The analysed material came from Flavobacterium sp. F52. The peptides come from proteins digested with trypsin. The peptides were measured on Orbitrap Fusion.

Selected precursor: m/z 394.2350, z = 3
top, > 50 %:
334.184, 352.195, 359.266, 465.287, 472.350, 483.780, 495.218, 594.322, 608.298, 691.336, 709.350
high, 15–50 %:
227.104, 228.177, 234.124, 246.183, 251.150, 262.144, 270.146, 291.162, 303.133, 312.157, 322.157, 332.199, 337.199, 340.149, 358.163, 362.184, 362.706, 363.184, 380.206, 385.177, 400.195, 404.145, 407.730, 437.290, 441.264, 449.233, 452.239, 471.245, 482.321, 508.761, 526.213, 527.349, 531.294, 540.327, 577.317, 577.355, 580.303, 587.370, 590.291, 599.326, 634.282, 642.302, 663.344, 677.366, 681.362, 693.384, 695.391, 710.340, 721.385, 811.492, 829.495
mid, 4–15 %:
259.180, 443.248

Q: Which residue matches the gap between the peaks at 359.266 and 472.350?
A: The distance between the peaks is 113.084, which fits the residue mass of leucine or isoleucine (L/I), 113.084.

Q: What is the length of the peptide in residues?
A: Peptide length = 10 residues.

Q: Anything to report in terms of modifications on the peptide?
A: No modifications to list.

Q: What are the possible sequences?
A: TIHLEDLIVK
Confidence: near certain, 99%

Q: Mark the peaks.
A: {"246.183": "y2", "334.184": "b3-H2O", "340.149": "internal-LED-H2O", "352.195": "b3", "358.163": "internal-LED", "359.266": "y3", "465.287": "b4", "471.245": "internal-LEDL", "472.350": "y4", "483.780": "y8++", "495.218": "internal-HLED", "540.327": "y9++", "587.370": "y5", "594.322": "b5", "691.336": "b6-H2O", "709.350": "b6", "811.492": "y7-H2O", "829.495": "y7"}

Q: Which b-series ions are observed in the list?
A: b3, b4, b5 and b6.

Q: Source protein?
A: N-acetyltransferase GCN5 (NU08_1545, A0A444W052, Flavobacterium anhuiense), residues 82 to 91; it is shared, with other genes numbering 1.